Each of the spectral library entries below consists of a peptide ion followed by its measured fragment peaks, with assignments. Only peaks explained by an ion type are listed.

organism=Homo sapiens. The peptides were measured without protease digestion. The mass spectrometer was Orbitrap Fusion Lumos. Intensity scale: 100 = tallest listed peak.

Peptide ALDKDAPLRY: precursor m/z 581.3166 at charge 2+
136.076 2 imm Y
157.133 20 a2
182.081 3 y1
185.128 9 b2
229.118 1 LD internal
244.129 13 DK internal
300.155 5 b3
338.182 2 y2
359.155 3 DKD internal
428.251 2 b4
430.190 2 DKDA internal
480.250 2 y8-H2O(2+)
480.748 2 y8-H2O(2+) isotope
531.292 1 y4-NH3
543.276 13 b5
548.318 28 y4
586.317 1 a6
614.313 8 b6
619.355 47 y5
734.382 69 y6
824.450 1 b8
845.451 4 y7-NH3
862.477 49 y7
959.492 1 y8-H2O
960.479 2 y8-NH3
977.504 100 y8
980.550 14 b9
1090.587 21 y9
Conf.: very high, 99%

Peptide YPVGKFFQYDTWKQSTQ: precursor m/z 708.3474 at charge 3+
120.081 17 imm F
130.050 14 y1-NH3
136.076 41 imm Y
147.076 31 y1
159.091 6 imm W
169.133 7 PV-CO internal
197.128 3 PV internal
217.082 3 DT internal
231.097 3 y2-NH3
233.128 17 a2
248.123 11 y2
261.122 15 b2
360.191 5 b3
382.245 3 PVGK internal
439.723 3 y7(2+)
445.203 3 y4-H2O
445.241 3 KQST internal
463.214 4 y4
591.309 16 y5
653.990 4 y16(3+)
702.673 4 precursor-NH3(3+)
777.388 21 y6
878.436 25 y7
894.938 7 b14(2+)
931.954 5 y15(2+)
967.499 22 b8
993.463 23 y8
1138.512 8 y9-H2O
1156.521 20 y9
1245.595 19 b10
1267.562 3 y10-NH3
1346.636 9 b11
1431.650 3 y11
1504.728 4 a12
1532.715 4 b12
1745.817 9 y14-H2O
1763.833 33 y14
1844.889 11 y15-H2O
1862.901 64 y15
1958.950 9 b16-H2O
1959.953 100 y16
2123.009 25 precursor
Conf.: very high, 99%